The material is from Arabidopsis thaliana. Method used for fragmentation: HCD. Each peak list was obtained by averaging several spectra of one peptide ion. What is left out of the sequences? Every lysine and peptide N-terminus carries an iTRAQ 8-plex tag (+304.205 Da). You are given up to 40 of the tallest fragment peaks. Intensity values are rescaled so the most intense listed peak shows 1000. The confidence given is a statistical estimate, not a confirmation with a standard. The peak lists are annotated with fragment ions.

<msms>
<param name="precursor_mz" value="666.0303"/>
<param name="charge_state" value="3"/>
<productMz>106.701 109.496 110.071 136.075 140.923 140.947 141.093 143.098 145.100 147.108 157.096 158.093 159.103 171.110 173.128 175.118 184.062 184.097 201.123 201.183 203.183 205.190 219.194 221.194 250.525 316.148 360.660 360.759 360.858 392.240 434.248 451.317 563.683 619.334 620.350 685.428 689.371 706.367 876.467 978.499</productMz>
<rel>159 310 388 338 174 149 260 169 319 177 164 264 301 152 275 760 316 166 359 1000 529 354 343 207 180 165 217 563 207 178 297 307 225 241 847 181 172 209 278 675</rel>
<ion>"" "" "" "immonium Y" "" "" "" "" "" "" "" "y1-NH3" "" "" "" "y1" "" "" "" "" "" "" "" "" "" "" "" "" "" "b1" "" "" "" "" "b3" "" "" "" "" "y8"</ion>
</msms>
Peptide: SLDIERPTYTNLNR
Confidence: probable, 90%
Molecular formula: C79[13C]7H142N25[15N]O28; Theoretical neutral mass: 1995.0692 Da; Explained intensity: 24%; Bond coverage: 4 of 13; Residues the ladder does not order: L2-D3, I4-R6, P7-N13